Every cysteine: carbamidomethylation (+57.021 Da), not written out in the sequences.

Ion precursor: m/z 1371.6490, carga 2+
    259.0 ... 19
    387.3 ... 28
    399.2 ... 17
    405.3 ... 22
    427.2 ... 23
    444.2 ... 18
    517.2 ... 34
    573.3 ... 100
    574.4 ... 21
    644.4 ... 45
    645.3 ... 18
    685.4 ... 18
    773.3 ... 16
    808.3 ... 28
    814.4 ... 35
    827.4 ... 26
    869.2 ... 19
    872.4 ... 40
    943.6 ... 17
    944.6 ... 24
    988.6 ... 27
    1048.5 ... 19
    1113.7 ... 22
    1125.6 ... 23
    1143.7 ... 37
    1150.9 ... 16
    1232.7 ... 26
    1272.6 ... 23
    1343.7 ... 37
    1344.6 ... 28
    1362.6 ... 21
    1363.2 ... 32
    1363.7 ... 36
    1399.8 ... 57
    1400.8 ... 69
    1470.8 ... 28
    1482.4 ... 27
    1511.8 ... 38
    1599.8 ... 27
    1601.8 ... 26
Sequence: TKSEAPAEETVEAPAEETVEAPAEEK
Reliability: very high
Theoretical neutral mass: 2741.2767 Da
Precursor mass error: +2.5 ppm
Matched intensity: 62%
Species: Nitrosopumilus maritimus
Measured neutral mass: 2741.283 Da
Peak assignments: y3-H2O 387.3, y3 405.3, b5 517.2, y5 573.3, y5 isotope 574.4, y6 644.4, y6 isotope 645.3, b7 685.4, y7 773.3, b8 814.4, y8 872.4, b9 943.6, y21 2+ 1113.7, b11-H2O 1125.6, b11 1143.7, b12 1272.6, b13 1343.7, b13 isotope 1344.6, parent-H2O 2+ 1362.6, y13 1399.8, y14 1470.8, b15 1511.8, y15 1599.8

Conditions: The sample under study is from Nitrosopumilus maritimus SCM1. Sample conditions: strain: SCM1; material: whole cells; medium: trace metal clean medium with 1 mM ammonia. The digest was prepared with trypsin. The experiment used Orbitrap Fusion as its mass spectrometer. Expect fragment mass errors of up to 0.5 m/z.